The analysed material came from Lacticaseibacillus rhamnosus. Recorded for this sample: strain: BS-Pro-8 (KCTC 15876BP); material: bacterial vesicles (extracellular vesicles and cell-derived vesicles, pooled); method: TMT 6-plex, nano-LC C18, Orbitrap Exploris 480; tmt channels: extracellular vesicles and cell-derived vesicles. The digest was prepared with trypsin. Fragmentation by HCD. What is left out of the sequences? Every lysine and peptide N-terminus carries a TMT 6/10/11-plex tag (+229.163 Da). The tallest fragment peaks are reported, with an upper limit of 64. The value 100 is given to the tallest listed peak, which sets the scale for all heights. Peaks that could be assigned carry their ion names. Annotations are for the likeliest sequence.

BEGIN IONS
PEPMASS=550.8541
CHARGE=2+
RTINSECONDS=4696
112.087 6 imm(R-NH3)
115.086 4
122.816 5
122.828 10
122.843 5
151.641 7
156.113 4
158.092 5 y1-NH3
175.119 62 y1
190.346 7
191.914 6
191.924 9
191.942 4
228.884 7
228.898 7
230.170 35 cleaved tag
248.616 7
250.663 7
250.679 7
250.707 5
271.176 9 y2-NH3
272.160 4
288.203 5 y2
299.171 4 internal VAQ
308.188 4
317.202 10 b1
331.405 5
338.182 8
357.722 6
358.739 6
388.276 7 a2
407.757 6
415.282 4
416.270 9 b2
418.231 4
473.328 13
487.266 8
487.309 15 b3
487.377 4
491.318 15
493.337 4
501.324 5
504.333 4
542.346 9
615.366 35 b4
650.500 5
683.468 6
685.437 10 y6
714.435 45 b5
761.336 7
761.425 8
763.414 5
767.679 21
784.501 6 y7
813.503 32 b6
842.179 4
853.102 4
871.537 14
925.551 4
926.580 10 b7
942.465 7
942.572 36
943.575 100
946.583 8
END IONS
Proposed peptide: SVAQVVLR
Confidence: 0.99
PTMs: only the fixed ones
Explained intensity: 41%
Bond coverage: 7 of 7
Residues whose order the peaks leave open: none